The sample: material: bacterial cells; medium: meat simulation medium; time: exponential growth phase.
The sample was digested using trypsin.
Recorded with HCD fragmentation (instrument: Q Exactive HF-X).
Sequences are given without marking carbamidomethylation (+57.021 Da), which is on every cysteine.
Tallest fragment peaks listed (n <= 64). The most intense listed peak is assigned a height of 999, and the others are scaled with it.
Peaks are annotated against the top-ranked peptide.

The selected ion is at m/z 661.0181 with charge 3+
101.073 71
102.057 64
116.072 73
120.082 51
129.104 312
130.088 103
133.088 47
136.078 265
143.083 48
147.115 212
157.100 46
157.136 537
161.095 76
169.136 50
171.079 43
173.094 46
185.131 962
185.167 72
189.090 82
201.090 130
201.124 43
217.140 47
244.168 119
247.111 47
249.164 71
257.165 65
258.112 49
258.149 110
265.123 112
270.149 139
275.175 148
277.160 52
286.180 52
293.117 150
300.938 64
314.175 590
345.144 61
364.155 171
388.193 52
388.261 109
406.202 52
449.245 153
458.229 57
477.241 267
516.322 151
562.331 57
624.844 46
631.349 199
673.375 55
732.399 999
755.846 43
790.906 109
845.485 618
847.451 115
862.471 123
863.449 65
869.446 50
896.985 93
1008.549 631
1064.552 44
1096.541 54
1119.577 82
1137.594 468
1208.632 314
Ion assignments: 101.07 = imm Q, 102.06 = imm E, 129.10 = y(1)-H2O, 130.09 = y(1)-NH3, 136.08 = imm Y, 147.12 = y(1), 161.10 = a(2), 171.08 = b(2)-H2O, 189.09 = b(2), 257.17 = y(2)-H2O, 258.15 = y(2)-NH3, 270.15 = b(3)-H2O, 275.18 = y(2), 790.91 = y(13)²⁺, 847.45 = y(14)²⁺, 896.99 = y(15)²⁺, 1096.54 = y(9)
Sequence: STVIEQVKTDEEIAYQK - 90%
Modified residues: none; Precursor mass error: +13.8 ppm; Bonds covered: 6 of 16; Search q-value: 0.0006; Taxon: Brochothrix thermosphacta; Measured neutral mass: 1980.032 Da
Probably mixed in: IAEYITDQLQK, 2+, precursor 661.36. Ions: 185.13 = b(2), 314.18 = b(3), 388.26 = y(3), 477.24 = b(4), 516.32 = y(4), 631.35 = y(5), 732.40 = y(6), 845.49 = y(7), 1008.55 = y(8), 1137.59 = y(9), 1208.63 = y(10)